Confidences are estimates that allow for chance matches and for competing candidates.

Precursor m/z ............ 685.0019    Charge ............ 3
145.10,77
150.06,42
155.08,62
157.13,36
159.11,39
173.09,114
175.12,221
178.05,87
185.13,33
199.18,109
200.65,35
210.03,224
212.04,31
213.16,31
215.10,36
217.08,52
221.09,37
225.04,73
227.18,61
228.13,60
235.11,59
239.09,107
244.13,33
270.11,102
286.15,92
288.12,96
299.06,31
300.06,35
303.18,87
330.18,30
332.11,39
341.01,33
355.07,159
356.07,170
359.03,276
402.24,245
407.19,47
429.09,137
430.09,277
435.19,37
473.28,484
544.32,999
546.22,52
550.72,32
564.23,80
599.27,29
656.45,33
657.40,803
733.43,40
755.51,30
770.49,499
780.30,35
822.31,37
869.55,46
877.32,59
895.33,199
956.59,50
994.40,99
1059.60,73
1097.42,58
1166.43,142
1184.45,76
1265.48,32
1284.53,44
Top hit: ATDFEDTDVCSVLLAAVQR [99%]
Mods: none | Intensity explained: 70% | Bond coverage: 16 of 18 | Protein's organism: Leishmania tarentolae | Measured neutral mass: 2051.984 Da
Annotated peaks: {"y1": 175.12, "y2": 303.18, "y3": 402.24, "y4": 473.28, "y5": 544.32, "y6": 657.40, "y7": 770.49, "y8": 869.55, "y9": 956.59, "y10": 1059.60, "b2": 173.09, "b3": 288.12, "b4": 435.19, "b5": 564.23, "b7": 780.30, "b8": 895.33, "b9": 994.40, "b11": 1184.45, "y2-NH3": 286.15, "b2-H2O": 155.08, "b3-H2O": 270.11, "b5-H2O": 546.22, "b8-H2O": 877.32, "b11-H2O": 1166.43, "a2": 145.10, "a4": 407.19, "LA-CO internal": 157.13, "LA internal": 185.13, "LL-CO internal": 199.18, "VL internal": 213.16, "DV internal": 215.10, "TD internal": 217.08, "LL internal": 227.18, "VQ internal": 228.13, "DTD internal": 332.11}

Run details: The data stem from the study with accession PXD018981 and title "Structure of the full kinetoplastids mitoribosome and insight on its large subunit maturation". Species in the dataset: Leishmania tarentolae and Trypanosoma cruzi cruzi. The proteins were cleaved with trypsin. Instrument used: Q Exactive. Fragmentation used: HCD.